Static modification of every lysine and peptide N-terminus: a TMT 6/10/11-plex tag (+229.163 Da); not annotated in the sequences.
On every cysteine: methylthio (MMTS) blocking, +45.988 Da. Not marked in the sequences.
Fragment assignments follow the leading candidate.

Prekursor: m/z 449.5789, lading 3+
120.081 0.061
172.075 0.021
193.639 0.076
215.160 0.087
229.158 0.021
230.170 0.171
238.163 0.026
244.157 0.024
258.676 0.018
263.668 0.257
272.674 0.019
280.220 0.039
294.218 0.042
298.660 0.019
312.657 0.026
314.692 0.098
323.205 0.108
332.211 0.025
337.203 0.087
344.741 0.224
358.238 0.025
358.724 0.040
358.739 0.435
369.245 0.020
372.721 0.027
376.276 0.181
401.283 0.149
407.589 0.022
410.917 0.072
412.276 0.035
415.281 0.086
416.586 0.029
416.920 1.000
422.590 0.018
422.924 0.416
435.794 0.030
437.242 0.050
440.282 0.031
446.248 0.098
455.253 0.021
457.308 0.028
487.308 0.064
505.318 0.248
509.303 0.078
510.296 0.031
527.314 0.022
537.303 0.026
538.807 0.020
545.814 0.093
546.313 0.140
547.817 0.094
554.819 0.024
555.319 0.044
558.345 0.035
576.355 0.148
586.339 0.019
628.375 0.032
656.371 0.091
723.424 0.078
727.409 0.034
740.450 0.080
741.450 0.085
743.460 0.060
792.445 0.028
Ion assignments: 120.081: imm F; 193.639: b1²⁺; 229.158: b2²⁺; 230.170: whole tag; 244.157: y2-H2O²⁺; 263.668: b3-H3PO4²⁺; 312.657: b3²⁺; 337.203: b4-H3PO4²⁺; 372.721: b5-H3PO4²⁺; 376.276: y1; 416.920: p-H3PO4³⁺; 437.242: b6-H3PO4²⁺; 440.282: b2-NH3; 457.308: b2; 487.308: y2-H2O; 505.318: y2; 558.345: y3-H2O; 576.355: y3; 723.424: y4; 792.445: y5-H3PO4
Potential peptides:
1) RAS[Phospho]FAEK (99%)
Mods: phosphorylation on S3
Molecular formula: C51[13C]8H98N13[15N]2O18P
Error: -0.9 ppm
Backbone bonds with an ion: 6 of 6
Protein match: Plectin (Plec, Q9QXS1)
Measured neutral mass: 1345.715 Da
Residues the ladder does not order: none

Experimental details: The sample under study is from Mus musculus. Recorded for this sample: strain: C57BL/6J; material: quadriceps muscle; extract: TiO2 phosphopeptide enrichment (acetyl-lysine flow-through); sex: female; mixed groups: young, aged, aged + Corylin, pooled reference. The digesting enzyme was trypsin. Tandem mass spectra were obtained on Orbitrap Fusion Lumos.